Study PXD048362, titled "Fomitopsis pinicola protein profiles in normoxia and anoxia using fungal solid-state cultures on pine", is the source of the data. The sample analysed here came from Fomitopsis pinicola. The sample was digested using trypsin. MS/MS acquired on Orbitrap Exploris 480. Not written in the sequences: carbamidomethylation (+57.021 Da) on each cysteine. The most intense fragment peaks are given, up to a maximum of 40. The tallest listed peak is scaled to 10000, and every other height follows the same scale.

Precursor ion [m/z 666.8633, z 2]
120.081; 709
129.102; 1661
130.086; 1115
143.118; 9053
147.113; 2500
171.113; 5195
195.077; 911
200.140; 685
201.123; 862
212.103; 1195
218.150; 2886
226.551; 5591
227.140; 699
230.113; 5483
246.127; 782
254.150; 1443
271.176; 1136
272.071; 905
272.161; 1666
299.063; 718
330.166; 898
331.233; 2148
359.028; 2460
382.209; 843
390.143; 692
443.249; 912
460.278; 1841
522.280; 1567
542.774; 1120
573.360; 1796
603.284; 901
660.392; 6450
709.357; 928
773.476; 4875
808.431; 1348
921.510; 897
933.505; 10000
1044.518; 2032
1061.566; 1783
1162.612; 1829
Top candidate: GLTQCLSLELAK
Confidence in the match: fairly confident
Close rivals: GLTQCLSIELAK, doubtful
The I/L forms fit the peaks equally well.
Mods: only the fixed ones
Elemental formula: C57H101N15O19S
Bond coverage: 10 of 11
Measured neutral mass: 1331.712 Da
Peak identities for the leading candidate:
120.081; 709 = ?
129.102; 1661 = y1-H2O
130.086; 1115 = y1-NH3
143.118; 9053 = a2
147.113; 2500 = y1
171.113; 5195 = b2
195.077; 911 = ?
200.140; 685 = y2-H2O
201.123; 862 = y2-NH3
212.103; 1195 = internal TQ-H2O
218.150; 2886 = y2
226.551; 5591 = ?
227.140; 699 = ?
230.113; 5483 = internal TQ
246.127; 782 = ?
254.150; 1443 = b3-H2O
271.176; 1136 = ?
272.071; 905 = ?
272.161; 1666 = b3
299.063; 718 = ?
330.166; 898 = internal SLE
331.233; 2148 = y3
359.028; 2460 = ?
382.209; 843 = b4-H2O
390.143; 692 = internal TQC
443.249; 912 = y4-NH3
460.278; 1841 = y4
522.280; 1567 = y9-H2O++
542.774; 1120 = ?
573.360; 1796 = y5
603.284; 901 = ?
660.392; 6450 = y6
709.357; 928 = ?
773.476; 4875 = y7
808.431; 1348 = ?
921.510; 897 = ?
933.505; 10000 = y8
1044.518; 2032 = ?
1061.566; 1783 = y9
1162.612; 1829 = y10